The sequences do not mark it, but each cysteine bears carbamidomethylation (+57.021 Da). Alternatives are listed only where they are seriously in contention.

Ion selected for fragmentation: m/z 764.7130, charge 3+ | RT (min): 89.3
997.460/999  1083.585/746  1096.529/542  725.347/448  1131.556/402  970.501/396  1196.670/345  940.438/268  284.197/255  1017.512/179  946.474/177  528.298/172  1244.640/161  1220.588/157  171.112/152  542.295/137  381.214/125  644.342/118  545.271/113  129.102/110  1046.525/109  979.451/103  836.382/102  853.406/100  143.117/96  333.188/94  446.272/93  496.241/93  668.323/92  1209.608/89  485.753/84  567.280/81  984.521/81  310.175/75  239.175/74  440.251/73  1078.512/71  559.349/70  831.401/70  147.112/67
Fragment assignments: y3 333.188 | y4 446.272 | y10 1046.525 | y11++ 567.280 | y12 1220.588 | b9 831.401
Top hit: AGIQGADAFAAVSSGDNSNIISAR
Estimated probability: 90%
Lower-ranked matches: -
Modified residues: none | Monoisotopic mass: 2291.1142 Da | Precursor mass error: +1.3 ppm | Share of listed intensity explained: 8% | Bonds covered: 6 of 23 | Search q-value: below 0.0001 | Protein: Trk system potassium uptake protein TrkA (ceoB, I6XF25) | Order not fixed by the main ion series: A1-F9, A10-V12, G15-I20, S22-R24
Likely interfering peptide: VKGPDFPTAGLIVGSQGTADAYK, 3+, precursor 764.73. Ions: y1 147.112 | y2 310.175 | y3 381.214 | y4 496.241 | b6 644.342 | y6 668.323 | y7 725.347 | y8 853.406 | y9 940.438 | b10 970.501 | y10 997.460 | b11 1083.585 | y11 1096.529 | b12 1196.670 | y12 1209.608

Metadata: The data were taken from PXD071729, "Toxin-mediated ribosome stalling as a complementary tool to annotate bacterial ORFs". Sample origin: Mycobacterium tuberculosis H37Rv. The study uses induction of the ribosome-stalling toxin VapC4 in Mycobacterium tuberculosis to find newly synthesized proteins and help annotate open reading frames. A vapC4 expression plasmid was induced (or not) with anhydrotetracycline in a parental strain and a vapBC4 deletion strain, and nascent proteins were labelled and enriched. The peptides come from proteins digested with trypsin. Instrument = Orbitrap Eclipse.